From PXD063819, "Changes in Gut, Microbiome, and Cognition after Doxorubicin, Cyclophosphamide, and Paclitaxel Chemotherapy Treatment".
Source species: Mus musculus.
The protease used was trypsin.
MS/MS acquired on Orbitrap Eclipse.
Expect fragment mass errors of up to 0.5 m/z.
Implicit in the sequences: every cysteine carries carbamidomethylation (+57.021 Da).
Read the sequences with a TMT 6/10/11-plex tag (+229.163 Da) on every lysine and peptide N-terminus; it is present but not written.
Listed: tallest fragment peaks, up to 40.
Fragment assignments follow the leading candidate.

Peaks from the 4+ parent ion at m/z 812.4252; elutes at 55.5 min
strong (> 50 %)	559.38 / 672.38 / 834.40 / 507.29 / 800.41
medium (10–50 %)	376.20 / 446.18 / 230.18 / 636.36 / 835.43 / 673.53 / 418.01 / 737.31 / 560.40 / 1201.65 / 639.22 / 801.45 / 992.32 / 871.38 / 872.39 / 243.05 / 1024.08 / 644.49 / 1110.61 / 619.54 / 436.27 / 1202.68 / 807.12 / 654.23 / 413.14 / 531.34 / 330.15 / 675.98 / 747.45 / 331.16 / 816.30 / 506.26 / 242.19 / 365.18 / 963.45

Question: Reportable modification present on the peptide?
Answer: Yes. Present: oxidation on M16.

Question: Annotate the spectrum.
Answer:
376.20	y1
436.27	b6^2
446.18	b2
507.29	y2
531.34	a3
559.38	b3
560.40	b3 M+1
636.36	y3
672.38	b4
673.53	b4 M+1
737.31	y4
800.41	b5
801.45	b5 M+1
834.40	y5
835.43	y5 M+1
871.38	b6
963.45	y6
1110.61	y7
1201.65	b9
1202.68	b9 M+1

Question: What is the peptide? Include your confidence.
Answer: {"SELIQASQDPAVTHLM[Oxidation]GLFEPTEMK": "99%"}

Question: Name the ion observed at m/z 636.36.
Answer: Ion y3 is the peak at m/z 636.36: the last 3 residues (EMK), charge 1+.

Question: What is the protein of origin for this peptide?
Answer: Alkaline phosphatase (Alpi, F8VPQ6), residues 271 to 295.

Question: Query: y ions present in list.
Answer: y1, y2, y3, y4, y5, y6 and y7.

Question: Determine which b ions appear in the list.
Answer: b2, b3, b4, b5, b6 and b9.